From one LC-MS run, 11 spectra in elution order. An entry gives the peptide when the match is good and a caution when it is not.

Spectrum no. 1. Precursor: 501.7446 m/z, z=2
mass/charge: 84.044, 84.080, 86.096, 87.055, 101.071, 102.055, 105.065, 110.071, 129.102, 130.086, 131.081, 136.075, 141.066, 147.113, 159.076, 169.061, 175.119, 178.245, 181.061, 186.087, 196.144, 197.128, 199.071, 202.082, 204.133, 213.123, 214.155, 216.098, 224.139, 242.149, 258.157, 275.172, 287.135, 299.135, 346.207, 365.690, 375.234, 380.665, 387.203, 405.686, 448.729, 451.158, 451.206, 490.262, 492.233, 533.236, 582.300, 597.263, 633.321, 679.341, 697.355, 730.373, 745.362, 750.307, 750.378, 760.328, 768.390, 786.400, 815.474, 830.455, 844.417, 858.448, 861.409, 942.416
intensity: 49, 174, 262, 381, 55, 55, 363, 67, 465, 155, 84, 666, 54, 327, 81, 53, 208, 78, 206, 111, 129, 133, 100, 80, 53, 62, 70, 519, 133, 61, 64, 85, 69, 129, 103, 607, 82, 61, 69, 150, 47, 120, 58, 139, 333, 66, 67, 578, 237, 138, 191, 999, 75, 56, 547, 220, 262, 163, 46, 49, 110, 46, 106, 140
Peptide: ASNPE(me)DTVR (90%)
Precursor error: -3.1 ppm; Cleavages seen: 6 of 8
Matched peaks: 175.119 = y(1); 375.234 = y(3); 490.262 = y(4); 633.321 = y(5); 730.373 = y(6); 365.690 = y(6)^2; 844.417 = y(7); 159.076 = b(2); 141.066 = b(2)-18; 131.081 = a(2); 299.135 = int SNP; 87.055 = immonium N

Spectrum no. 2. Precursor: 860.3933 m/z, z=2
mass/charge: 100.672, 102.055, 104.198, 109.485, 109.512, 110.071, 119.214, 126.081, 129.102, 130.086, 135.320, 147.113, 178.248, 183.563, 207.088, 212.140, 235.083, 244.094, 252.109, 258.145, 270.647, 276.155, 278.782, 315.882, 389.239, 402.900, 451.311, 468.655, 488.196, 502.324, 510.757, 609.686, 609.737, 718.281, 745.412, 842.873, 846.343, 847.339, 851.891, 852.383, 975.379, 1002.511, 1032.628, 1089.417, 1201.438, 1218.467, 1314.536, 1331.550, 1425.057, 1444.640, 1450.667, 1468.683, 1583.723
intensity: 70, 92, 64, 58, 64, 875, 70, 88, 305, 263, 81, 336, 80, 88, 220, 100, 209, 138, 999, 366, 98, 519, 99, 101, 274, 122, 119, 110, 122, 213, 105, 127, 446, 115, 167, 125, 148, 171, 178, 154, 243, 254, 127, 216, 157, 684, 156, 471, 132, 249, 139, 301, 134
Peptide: unassigned

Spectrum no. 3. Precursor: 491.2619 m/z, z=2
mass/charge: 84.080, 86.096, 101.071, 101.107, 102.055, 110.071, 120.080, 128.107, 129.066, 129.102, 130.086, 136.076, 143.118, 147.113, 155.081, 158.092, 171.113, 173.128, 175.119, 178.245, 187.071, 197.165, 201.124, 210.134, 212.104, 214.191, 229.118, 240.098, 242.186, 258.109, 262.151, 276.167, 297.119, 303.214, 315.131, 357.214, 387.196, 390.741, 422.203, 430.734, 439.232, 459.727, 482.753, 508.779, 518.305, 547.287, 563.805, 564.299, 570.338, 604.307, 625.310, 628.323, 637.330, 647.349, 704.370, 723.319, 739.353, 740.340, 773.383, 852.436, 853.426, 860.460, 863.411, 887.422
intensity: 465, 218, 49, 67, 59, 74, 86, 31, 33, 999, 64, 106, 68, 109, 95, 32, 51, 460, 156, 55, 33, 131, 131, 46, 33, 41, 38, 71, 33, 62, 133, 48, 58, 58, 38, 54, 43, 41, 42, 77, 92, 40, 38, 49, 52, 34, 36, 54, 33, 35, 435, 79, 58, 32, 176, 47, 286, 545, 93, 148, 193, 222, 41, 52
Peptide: KIN(deam)WYTR (99%)
Precursor error: +1.3 ppm; Cleavages seen: 6 of 6
Matched peaks: 175.119 = y(1); 276.167 = y(2); 439.232 = y(3); 625.310 = y(4); 740.340 = y(5); 853.426 = y(6); 242.186 = b(2); 357.214 = b(3); 158.092 = y(1)-17; 422.203 = y(3)-17; 723.319 = y(5)-17; 101.107 = a(1); 214.191 = a(2); 482.753 = precursor-17^2; 84.080 = immonium K-17; 86.096 = immonium L/I; 136.076 = immonium Y

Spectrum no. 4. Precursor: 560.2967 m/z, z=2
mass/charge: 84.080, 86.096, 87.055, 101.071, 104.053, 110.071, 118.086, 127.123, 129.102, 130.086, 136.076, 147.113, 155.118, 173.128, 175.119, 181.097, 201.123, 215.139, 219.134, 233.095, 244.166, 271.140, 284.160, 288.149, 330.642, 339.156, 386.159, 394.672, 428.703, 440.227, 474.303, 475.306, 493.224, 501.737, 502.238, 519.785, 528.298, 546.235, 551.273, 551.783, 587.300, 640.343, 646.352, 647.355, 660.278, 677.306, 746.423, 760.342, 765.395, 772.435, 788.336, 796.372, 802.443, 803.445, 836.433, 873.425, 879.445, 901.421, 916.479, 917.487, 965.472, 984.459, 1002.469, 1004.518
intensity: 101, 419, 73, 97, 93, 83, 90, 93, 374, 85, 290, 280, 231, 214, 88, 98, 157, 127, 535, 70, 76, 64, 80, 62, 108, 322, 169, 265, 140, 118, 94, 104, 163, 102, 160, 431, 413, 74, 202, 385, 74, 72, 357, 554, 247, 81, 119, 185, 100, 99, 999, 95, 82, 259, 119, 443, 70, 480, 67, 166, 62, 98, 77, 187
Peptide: (+26)-KEAWVSM(ox)VK (25%)
Matched peaks: 147.113 = y(1); 765.395 = y(6); 836.433 = y(7); 965.472 = y(8); 155.118 = b(1); 284.160 = b(2); 271.140 = b(4)^2; 640.343 = b(5); 129.102 = y(1)-18; 130.086 = y(1)-17; 772.435 = y(7)-64; 428.703 = b(7)-18^2; 127.123 = a(1); 528.298 = precursor-64^2; 551.783 = precursor-17^2; 84.080 = immonium K-17; 104.053 = immonium M

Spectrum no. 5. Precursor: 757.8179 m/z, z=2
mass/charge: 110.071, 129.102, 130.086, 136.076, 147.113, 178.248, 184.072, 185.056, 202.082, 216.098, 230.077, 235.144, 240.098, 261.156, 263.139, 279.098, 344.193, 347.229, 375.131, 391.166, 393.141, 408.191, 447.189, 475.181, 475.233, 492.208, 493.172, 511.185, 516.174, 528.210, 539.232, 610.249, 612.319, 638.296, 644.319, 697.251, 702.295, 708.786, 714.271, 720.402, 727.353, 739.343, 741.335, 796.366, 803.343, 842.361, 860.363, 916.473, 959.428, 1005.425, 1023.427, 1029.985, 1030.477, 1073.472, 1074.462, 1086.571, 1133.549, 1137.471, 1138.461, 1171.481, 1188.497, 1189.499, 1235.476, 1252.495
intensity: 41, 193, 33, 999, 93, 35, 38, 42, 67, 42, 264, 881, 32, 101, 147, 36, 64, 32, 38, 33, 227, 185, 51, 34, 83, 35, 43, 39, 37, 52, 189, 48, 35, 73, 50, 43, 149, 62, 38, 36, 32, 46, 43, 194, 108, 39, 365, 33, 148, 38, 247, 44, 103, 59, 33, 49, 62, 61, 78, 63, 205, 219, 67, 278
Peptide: VYN(deam)NYGTYMM(ox)NK (60%); VYNN(deam)YGTYMM(ox)NK (35%)
Matched peaks (best match): 147.113 = y(1); 261.156 = y(2); 408.191 = y(3); 539.232 = y(4); 702.295 = y(5); 803.343 = y(6); 860.363 = y(7); 1023.427 = y(8); 1137.471 = y(9); 1252.495 = y(10); 263.139 = b(2); 492.208 = b(4); 129.102 = y(1)-18; 130.086 = y(1)-17; 344.193 = y(3)-64; 391.166 = y(3)-17; 475.233 = y(4)-64; 638.296 = y(5)-64; 739.343 = y(6)-64; 796.366 = y(7)-64; 842.361 = y(7)-18; 959.428 = y(8)-64; 1005.425 = y(8)-18; 1073.472 = y(9)-64; 1188.497 = y(10)-64; 1235.476 = y(10)-17; 475.181 = b(4)-17; 235.144 = a(2); 202.082 = int N(deam)N-28; 230.077 = int N(deam)N; 279.098 = int YN(deam); 393.141 = int YN(deam)N; 136.076 = immonium Y; 1189.499 = y(10)-64 M+1

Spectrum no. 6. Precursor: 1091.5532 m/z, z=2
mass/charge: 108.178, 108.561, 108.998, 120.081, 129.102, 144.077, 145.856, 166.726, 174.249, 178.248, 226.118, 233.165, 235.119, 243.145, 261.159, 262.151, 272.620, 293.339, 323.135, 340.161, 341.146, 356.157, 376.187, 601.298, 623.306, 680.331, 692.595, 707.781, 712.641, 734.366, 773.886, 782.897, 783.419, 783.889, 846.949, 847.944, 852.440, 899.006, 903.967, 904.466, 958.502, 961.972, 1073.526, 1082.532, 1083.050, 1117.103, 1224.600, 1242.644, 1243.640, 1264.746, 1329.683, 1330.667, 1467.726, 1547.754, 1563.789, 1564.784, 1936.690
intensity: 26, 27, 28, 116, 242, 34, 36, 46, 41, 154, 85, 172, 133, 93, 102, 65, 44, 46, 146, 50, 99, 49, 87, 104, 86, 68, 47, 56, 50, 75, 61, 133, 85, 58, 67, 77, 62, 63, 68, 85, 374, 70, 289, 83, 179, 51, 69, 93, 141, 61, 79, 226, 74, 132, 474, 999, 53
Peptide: FIDNKPHSGIN(deam)TYYVVASR (99%)
Precursor error: +2.9 ppm; Cleavages seen: 10 of 18
Matched peaks: 262.151 = y(2); 958.502 = y(8); 1073.526 = y(9); 1243.640 = y(11); 1330.667 = y(12); 1467.726 = y(13); 734.366 = y(13)^2; 1564.784 = y(14); 782.897 = y(14)^2; 846.949 = y(15)^2; 903.967 = y(16)^2; 261.159 = b(2); 376.187 = b(3); 852.440 = b(7); 1224.600 = b(11); 1547.754 = y(14)-17; 773.886 = y(14)-18^2; 243.145 = b(2)-18; 601.298 = b(5)-17; 233.165 = a(2); 1082.532 = precursor-18^2; 1083.050 = precursor-17^2; 235.119 = int PH; 120.081 = immonium F; 904.466 = y(16)^2 M+1

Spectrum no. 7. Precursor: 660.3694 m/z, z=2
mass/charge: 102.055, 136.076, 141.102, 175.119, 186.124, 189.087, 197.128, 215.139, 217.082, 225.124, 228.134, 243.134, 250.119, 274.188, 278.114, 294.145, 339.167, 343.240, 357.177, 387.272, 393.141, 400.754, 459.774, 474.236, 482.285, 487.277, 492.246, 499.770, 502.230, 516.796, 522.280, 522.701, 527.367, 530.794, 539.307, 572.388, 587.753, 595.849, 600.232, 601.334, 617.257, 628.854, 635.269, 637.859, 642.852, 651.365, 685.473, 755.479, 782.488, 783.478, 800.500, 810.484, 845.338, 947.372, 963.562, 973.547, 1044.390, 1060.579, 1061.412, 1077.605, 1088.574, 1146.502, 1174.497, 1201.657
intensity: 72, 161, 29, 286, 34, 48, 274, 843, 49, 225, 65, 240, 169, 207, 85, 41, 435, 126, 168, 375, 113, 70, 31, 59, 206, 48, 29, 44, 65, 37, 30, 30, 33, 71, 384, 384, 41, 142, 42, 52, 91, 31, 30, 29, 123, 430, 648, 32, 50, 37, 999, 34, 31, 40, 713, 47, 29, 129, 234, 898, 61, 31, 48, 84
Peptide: ELNYDLK(cam)LVR (90%)
Precursor error: -0.2 ppm; Cleavages seen: 9 of 9
Matched peaks: 175.119 = y(1); 274.188 = y(2); 387.272 = y(3); 572.388 = y(4); 685.473 = y(5); 343.240 = y(5)^2; 800.500 = y(6); 400.754 = y(6)^2; 963.562 = y(7); 482.285 = y(7)^2; 1077.605 = y(8); 539.307 = y(8)^2; 595.849 = y(9)^2; 243.134 = b(2); 357.177 = b(3); 635.269 = b(5); 782.488 = y(6)-18; 783.478 = y(6)-17; 1060.579 = y(8)-17; 530.794 = y(8)-17^2; 225.124 = b(2)-18; 339.167 = b(3)-18; 502.230 = b(4)-18; 617.257 = b(5)-18; 102.055 = a(1); 215.139 = a(2); 651.365 = precursor-18^2; 228.134 = int LN; 250.119 = int NY-28; 278.114 = int NY; 393.141 = int NYD; 136.076 = immonium Y

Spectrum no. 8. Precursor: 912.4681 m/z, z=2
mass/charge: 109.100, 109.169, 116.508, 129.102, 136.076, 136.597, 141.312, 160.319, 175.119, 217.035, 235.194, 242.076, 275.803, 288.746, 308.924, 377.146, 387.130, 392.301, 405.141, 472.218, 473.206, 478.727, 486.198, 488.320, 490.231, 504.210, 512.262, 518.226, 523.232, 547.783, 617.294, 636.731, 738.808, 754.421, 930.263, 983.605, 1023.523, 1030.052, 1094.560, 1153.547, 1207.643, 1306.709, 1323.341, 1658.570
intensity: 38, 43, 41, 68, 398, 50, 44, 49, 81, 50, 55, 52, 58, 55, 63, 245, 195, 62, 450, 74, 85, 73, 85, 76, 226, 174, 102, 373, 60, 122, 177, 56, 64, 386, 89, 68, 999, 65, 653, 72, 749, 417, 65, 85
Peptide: N(-nh3)GSYIVIAPGDHELTVR (70%)
Matched peaks: 175.119 = y(1); 488.320 = y(4); 754.421 = y(6); 1023.523 = y(9); 512.262 = y(9)^2; 1094.560 = y(10); 547.783 = y(10)^2; 1207.643 = y(11); 1306.709 = y(12); 242.076 = b(3); 405.141 = b(4); 518.226 = b(5); 617.294 = b(6); 387.130 = b(4)-18; 377.146 = a(4); 490.231 = a(5); 136.076 = immonium Y

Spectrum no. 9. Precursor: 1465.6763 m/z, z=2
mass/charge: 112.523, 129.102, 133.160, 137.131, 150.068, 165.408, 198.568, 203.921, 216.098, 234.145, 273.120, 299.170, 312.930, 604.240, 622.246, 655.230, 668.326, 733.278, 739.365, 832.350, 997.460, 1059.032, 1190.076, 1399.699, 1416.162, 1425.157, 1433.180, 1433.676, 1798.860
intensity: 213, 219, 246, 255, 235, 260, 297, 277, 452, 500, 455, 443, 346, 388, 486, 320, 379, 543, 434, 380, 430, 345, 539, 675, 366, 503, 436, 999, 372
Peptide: NTGYDAQVAFNSGNSM(ox)YRVVAATFDSK at M+1 (90%)
Cleavages seen: 7 of 26
Matched peaks: 234.145 = y(2); 668.326 = y(6); 739.365 = y(7); 1190.076 = y(22)^2; 216.098 = b(2); 273.120 = b(3); 622.246 = b(6); 129.102 = y(1)-18; 604.240 = b(6)-18; 733.278 = b(7)-17; 832.350 = b(8)-17; 1433.180 = precursor-64^2; 299.170 = int AQV; 1433.676 = precursor-64^2 M+1

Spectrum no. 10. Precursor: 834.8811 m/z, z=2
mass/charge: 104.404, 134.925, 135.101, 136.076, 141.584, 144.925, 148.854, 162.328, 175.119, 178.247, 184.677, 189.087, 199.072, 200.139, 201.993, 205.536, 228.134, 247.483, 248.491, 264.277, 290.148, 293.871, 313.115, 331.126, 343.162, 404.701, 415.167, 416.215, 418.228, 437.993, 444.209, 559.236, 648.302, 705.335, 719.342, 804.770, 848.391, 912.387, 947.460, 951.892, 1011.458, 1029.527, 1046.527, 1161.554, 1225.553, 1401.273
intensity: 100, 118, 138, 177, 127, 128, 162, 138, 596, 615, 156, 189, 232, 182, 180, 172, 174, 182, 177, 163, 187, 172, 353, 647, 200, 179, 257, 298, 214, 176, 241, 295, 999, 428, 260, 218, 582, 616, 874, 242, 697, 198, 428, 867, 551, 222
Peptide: DTNIDVVE(me)GM(ox)QFDR (80%)
Matched peaks: 175.119 = y(1); 290.148 = y(2); 912.387 = y(7); 1011.458 = y(8); 1225.553 = y(10); 331.126 = b(3); 444.209 = b(4); 559.236 = b(5); 705.335 = y(6)-64; 848.391 = y(7)-64; 947.460 = y(8)-64; 1046.527 = y(9)-64; 1161.554 = y(10)-64; 199.072 = b(2)-18; 313.115 = b(3)-18; 189.087 = a(2); 416.215 = a(4); 343.162 = int NID

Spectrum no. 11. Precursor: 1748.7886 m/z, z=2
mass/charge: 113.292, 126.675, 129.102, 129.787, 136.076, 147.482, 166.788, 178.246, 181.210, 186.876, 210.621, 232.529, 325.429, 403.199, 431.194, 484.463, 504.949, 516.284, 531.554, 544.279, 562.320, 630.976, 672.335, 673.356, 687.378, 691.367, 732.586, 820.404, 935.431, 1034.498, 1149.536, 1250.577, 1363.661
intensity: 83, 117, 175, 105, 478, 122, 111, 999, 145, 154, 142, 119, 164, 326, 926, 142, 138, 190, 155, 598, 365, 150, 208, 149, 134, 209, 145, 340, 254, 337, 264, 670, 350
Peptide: LN(-nh3)GYIQYNYDGMELTDM(ox)LITDVDEETGKEK (20%); LN(-nh3)GYIQYNYDGM(ox)ELTDMLITDVDEETGKEK (15%)
Matched peaks (best match): 562.320 = y(5); 691.367 = y(6); 820.404 = y(7); 935.431 = y(8); 1034.498 = y(9); 1149.536 = y(10); 1250.577 = y(11); 1363.661 = y(12); 431.194 = b(4); 544.279 = b(5); 672.335 = b(6); 129.102 = y(1)-18; 673.356 = y(6)-18; 403.199 = a(4); 516.284 = a(5); 136.076 = immonium Y

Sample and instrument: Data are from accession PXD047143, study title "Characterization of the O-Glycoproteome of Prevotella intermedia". The sample derives from Prevotella intermedia ATCC 25611 = DSM 20706. Conditions of this sample: strain: ATCC 25611. Enzyme used for proteolysis: trypsin. Spectrometer: Orbitrap Fusion Lumos.